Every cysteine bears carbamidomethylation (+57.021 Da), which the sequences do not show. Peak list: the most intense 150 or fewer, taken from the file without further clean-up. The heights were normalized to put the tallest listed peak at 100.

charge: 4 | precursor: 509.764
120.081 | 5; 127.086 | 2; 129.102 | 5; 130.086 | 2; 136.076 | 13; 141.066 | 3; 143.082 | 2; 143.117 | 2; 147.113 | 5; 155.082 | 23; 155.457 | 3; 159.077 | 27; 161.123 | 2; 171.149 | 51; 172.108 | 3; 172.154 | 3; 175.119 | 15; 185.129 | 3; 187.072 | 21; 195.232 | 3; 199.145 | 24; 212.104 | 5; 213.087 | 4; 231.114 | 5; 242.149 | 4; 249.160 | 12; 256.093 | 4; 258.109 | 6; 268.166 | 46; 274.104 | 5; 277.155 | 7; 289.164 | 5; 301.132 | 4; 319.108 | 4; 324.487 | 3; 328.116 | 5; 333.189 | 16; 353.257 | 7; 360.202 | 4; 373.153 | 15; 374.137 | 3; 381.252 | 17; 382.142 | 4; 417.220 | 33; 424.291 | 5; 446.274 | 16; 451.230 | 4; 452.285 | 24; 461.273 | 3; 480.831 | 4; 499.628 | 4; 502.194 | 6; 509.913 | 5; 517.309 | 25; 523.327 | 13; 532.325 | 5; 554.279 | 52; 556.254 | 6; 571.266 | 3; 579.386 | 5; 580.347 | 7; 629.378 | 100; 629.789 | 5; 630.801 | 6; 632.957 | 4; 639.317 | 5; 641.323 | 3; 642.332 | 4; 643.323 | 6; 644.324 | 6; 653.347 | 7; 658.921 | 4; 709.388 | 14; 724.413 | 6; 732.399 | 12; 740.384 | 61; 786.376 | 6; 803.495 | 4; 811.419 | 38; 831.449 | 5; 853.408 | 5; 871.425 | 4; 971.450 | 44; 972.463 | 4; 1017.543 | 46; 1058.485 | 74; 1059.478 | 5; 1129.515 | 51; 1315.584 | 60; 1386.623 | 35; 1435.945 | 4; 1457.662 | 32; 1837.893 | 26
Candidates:
1. VVPGLLAAGEASCASVHGANR, probability 99%
Formula: C85H142N28O28S
Calculated monoisotopic mass: 2035.0269 Da
Bond coverage: 16 of 20
Neutral mass: 2035.027 Da
Marked peaks: 1058.485 y10 | 740.384 y7 | 1315.584 y13 | 554.279 y5 | 1129.515 y11 | 171.149 a2 | 268.166 int. PGL | 971.450 y9 | 811.419 y8 | 1386.623 y14 | 417.220 y4 | 1457.662 y15 | 159.077 int. AS | 1837.893 y19 | 199.145 b2 | 452.285 int. PGLLA | 155.082 int. PG | 187.072 int. GE | 381.252 int. PGLL | 175.119 y1 | 523.327 int. PGLLAA | 653.347 y6 | 258.109 int. AGE | 556.254 y11-18(2+) | 629.789 y12(2+) | 579.386 b6 | 289.164 y2 | 360.202 y3 | 319.108 int. ASC | 324.487 y9(3+) | 141.066 int. AS-18 | 172.154 a2 iso1 | 185.129 int. LA | 143.082 int. AA | 127.086 int. PG-28

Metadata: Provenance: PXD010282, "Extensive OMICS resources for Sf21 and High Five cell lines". The study's record names Spodoptera frugiperda and Trichoplusia ni. Sample details: strain: High Five; material: cells; extract: tryptic peptides, high pH reversed-phase prefractionated; method: MaxQuant Andromeda peak list, HCD FTMS. Enzyme used for proteolysis: trypsin. The software merged each recognised isotope cluster into one peak at charge 1.